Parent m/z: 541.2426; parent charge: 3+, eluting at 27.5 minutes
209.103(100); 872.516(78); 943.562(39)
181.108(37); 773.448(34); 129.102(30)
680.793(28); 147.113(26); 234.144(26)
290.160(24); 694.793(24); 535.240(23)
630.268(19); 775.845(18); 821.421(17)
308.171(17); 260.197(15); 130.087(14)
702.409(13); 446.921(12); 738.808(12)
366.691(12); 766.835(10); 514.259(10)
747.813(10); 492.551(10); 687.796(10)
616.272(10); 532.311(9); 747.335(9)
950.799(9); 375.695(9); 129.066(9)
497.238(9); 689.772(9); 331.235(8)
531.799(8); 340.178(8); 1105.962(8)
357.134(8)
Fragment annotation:
147.113 y1
234.144 y2
775.845 y13++
129.102 y1-H2O
130.087 y1-NH3
766.835 y13-H2O++
535.240 precursor-H2O+++
Putative peptide: ASVQNMSEWPEESK (60%)
Neutral mass: 1620.706 Da
Probably co-isolated: HAVAVNSAALK (2+, m/z 540.81): b2 209.103, y2 260.197, b3 308.171, y3 331.235, y7 702.409, y8 773.448, b9 821.421, y9 872.516, y10 943.562

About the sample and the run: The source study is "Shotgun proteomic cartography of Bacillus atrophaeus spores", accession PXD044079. The sample was taken from Bacillus atrophaeus ATCC 9372. Sample details: strain: ATCC 9372; material: spores; extract: SDS-PAGE single band, trypsin digest. The protease used was trypsin. Data acquired on Q Exactive HF.